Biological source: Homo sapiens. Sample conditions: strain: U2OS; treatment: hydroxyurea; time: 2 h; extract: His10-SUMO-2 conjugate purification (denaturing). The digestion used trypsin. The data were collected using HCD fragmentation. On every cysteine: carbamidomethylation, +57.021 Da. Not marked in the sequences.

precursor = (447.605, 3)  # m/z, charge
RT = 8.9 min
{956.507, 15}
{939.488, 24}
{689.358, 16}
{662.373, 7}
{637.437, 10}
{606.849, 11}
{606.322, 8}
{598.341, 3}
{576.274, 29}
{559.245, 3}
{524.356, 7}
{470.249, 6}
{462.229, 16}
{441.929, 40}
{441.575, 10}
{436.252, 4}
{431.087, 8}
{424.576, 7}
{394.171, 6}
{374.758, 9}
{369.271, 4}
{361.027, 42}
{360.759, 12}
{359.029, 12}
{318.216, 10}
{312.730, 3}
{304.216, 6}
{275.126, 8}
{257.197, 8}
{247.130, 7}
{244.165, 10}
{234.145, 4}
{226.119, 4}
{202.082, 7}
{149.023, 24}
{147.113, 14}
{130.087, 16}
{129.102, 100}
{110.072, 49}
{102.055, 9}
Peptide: KKKPGLLNSNNK (99%)
Modifications: none | Molecular formula: C58H105N19O17 | Protein: MYND-type zinc finger-containing chromatin reader ZMYND8 (ZMYND8, Q9ULU4) | Location: 45-56 | Species: Homo sapiens | Order taken from the database: P4-L6, S9-N11
Marked peaks: [(129.102, "b2++"), (441.929, "parent-NH3+++"), (576.274, "y5"), (939.488, "y9-NH3"), (689.358, "y6"), (130.087, "y1-NH3"), (462.229, "y4"), (956.507, "y9"), (147.113, "y1"), (606.849, "y11++"), (318.216, "b6-NH3++"), (374.758, "b7-NH3++"), (257.197, "b2"), (202.082, "NS internal"), (470.249, "y9-NH3++"), (559.245, "y5-NH3"), (598.341, "y11-NH3++")]